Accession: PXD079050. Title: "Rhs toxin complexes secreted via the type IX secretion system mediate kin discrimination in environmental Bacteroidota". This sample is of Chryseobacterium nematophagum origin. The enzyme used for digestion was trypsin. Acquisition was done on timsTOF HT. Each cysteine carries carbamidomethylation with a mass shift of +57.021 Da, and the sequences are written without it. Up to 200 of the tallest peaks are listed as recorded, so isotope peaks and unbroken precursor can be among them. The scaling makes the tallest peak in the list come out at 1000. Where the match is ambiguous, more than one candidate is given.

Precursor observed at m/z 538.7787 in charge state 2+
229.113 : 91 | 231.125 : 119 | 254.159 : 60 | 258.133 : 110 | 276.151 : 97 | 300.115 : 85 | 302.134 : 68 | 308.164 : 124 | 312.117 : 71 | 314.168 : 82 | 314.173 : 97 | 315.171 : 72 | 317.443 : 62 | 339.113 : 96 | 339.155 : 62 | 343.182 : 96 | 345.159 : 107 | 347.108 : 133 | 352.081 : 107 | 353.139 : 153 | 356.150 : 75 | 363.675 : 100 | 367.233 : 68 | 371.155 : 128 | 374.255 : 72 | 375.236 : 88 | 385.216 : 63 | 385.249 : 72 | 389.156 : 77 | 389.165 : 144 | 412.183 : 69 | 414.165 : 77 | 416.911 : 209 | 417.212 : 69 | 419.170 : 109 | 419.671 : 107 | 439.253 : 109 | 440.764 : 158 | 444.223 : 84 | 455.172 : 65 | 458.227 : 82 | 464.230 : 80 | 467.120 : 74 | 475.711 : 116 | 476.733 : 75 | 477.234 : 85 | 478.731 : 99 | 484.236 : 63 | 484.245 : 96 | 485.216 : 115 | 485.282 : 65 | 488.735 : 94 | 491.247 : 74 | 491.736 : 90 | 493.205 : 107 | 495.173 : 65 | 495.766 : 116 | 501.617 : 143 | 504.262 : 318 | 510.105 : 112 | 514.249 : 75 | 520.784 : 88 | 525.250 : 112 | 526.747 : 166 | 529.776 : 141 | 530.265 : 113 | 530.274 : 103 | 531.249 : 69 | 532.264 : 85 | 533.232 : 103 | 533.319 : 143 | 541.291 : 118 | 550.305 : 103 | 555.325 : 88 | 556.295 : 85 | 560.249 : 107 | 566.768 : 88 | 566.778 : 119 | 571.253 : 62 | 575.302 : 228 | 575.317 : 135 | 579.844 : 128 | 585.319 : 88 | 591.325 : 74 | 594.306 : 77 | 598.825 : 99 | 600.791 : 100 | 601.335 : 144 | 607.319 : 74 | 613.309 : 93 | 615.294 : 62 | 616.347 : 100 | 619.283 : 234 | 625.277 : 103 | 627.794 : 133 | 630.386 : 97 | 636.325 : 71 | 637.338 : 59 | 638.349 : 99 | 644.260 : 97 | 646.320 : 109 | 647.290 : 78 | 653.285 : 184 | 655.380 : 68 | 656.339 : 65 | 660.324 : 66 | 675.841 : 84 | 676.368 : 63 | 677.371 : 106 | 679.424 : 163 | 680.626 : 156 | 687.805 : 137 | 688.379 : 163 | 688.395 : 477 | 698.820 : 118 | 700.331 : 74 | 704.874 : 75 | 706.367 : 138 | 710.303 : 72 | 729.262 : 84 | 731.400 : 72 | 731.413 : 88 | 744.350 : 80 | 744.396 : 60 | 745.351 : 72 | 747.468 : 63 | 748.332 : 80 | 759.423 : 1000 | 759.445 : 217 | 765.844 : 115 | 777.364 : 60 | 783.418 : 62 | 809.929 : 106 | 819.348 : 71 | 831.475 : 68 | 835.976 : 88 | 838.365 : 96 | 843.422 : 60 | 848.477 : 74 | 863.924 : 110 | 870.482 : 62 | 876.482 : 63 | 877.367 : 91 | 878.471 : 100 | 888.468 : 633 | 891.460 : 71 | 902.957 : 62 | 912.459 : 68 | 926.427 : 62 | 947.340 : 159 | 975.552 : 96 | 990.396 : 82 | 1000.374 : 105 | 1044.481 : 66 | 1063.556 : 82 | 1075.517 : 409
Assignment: STEALAEVEK
Chance of being right: 99%
Not ruled out: -
PTMs: none
Precursor error: +2.9 ppm
Explained intensity: 21%
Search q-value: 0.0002
Matched peaks:
759.423,y7
888.468,y8
688.395,y6
504.262,y4
575.302,y5
389.165,b4
529.776,precursor-H2O++
371.155,b4-H2O
530.265,precursor-NH3++
530.274,precursor-H2O++ M+1
276.151,y2
314.173,internal EAL
484.245,b5-H2O
300.115,b3-H2O
302.134,internal TEA